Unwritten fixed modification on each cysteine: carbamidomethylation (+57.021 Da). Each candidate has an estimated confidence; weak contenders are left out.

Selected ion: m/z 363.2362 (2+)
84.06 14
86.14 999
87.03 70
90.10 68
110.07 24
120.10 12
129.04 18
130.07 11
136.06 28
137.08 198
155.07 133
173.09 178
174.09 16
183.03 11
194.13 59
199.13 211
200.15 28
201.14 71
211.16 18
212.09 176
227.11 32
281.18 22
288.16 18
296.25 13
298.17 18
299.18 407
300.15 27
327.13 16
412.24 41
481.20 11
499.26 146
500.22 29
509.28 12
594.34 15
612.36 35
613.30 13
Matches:
* LLSLSGK(+8): 0.75
* LLSISGK(+8): 0.25
Neutral mass: 724.458 Da
Labelled peaks for the first candidate: 155.07 (y1+) | 212.09 (y2+) | 299.18 (y3+) | 412.24 (y4+) | 499.26 (y5+) | 612.36 (y6+) | 227.11 (b2+) | 137.08 (y1-H2O+) | 194.13 (y2-H2O+) | 281.18 (y3-H2O+) | 199.13 (a2+) | 500.22 (y5+ isotope) | 613.30 (y6+ isotope)

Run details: Taxon: Homo sapiens. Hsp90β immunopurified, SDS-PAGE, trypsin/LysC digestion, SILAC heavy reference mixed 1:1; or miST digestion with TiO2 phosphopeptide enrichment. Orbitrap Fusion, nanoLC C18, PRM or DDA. Spectra were acquired on Orbitrap Fusion. Fragment tolerance: 0.5 m/z.